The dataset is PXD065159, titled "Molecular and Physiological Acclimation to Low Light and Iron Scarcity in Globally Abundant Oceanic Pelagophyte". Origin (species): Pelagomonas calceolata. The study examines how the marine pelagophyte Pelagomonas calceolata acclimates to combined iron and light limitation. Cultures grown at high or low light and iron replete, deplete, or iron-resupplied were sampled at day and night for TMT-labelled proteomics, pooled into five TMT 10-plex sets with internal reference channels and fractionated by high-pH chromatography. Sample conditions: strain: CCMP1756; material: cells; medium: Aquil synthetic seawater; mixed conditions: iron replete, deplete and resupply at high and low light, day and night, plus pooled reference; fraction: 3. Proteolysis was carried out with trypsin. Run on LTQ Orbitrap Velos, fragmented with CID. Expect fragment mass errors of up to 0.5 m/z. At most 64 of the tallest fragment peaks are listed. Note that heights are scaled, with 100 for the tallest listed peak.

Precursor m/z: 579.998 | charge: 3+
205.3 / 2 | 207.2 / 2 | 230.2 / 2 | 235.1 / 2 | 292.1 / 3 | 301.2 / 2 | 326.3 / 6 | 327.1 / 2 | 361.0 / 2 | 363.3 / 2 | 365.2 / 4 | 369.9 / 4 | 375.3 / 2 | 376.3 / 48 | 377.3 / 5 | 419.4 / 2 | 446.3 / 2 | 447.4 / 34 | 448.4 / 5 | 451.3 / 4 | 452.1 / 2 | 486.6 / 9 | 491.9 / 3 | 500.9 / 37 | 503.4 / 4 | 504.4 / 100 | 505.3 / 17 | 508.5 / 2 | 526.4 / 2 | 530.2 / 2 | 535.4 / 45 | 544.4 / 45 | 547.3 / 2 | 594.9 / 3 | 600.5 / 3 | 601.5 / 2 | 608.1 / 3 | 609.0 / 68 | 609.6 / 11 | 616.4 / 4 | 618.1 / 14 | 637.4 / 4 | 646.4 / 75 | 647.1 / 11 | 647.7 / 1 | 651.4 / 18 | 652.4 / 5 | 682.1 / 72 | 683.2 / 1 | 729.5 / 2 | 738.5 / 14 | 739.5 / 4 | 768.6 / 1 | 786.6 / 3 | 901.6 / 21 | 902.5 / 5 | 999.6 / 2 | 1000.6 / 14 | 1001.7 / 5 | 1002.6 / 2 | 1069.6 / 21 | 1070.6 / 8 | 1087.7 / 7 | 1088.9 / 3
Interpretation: [+229.1629]-LGTDLGDVSFGAK[+229.1629]
Match probability: 0.99
Chemical formula: C72[13C]8H130N16[15N]2O24
Theoretical neutral mass: 1736.9714 Da
Bond coverage: 9 of 12
Observed mass: 1736.972 Da
Ions assigned:
y4^2+	326.3
y5^2+	369.9
y1	376.3
y1 13C	377.3
y2	447.4
y2 13C	448.4
b7^2+	451.3
b8-H2O^2+	491.9
b8^2+	500.9
y3	504.4
b9-H2O^2+	535.4
b9^2+	544.4
b10-H2O^2+	609.0
b4	616.4
b10^2+	618.1
b11-H2O^2+	637.4
b11^2+	646.4
y4	651.4
y4 13C	652.4
b12^2+	682.1
b5	729.5
y5	738.5
y5 13C	739.5
b6	786.6
b7	901.6
b7 13C	902.5
b8	1000.6
b8 13C	1001.7
b9-H2O	1069.6
b9-H2O 13C	1070.6
b9	1087.7